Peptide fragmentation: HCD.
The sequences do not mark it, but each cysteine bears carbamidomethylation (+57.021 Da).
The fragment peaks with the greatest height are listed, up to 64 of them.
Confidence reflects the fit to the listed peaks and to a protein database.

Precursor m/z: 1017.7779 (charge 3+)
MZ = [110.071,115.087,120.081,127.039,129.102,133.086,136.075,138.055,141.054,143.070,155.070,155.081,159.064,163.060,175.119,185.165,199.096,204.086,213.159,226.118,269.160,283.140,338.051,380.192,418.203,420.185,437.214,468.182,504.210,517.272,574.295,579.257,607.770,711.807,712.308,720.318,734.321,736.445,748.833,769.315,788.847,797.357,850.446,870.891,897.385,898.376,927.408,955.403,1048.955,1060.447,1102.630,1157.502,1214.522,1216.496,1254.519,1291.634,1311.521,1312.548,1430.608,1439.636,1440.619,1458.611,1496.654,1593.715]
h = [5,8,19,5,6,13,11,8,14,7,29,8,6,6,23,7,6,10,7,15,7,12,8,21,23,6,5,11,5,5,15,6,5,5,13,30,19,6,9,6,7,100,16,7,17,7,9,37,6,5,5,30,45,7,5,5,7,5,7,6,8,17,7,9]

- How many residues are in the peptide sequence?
  29 residues in total.

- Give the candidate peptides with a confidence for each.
  GTDGHPFGWPSN[Deamidated]GFPGPQGPYYCGVGADR [0.99]

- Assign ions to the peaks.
  imm. H: 110.071
imm. F: 120.081
imm. Y: 136.075
internal-PG: 155.081
y1: 175.119
internal-PQ: 226.118
internal-GPQ: 283.140
internal-PGPQ: 380.192
y4: 418.203
internal-PGPQG: 437.214
b5: 468.182
internal-PSN[Deamidated]GF: 504.210
y5: 517.272
y6: 574.295
y10^2: 579.257
y11^2: 607.770
y13-NH3^2: 711.807
b7: 712.308
y13^2: 720.318
y7: 734.321
y14^2: 748.833
b8: 769.315
y15-NH3^2: 788.847
y15^2: 797.357
y16^2: 870.891
y8: 897.385
a9: 927.408
b9: 955.403
y20^2: 1048.955
y9: 1060.447
y10: 1157.502
y11: 1214.522
b12: 1254.519
b13: 1311.521
a14: 1430.608
y13: 1439.636
b14: 1458.611
y14: 1496.654
y15: 1593.715

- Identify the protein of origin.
  Glutamine synthetase (GLUL, P15104), residues 141 to 169.

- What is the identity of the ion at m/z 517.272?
  The signal at m/z 517.272 is annotated y5: the last 5 residues (VGADR), charge 1+.

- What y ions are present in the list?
  y1, y4, y5, y6, y7, y8, y9, y10, y11, y13, y14, y15, y16 and y20.

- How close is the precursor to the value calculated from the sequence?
  The calculated value is m/z 1017.7753, and the resulting error is +2.5 ppm.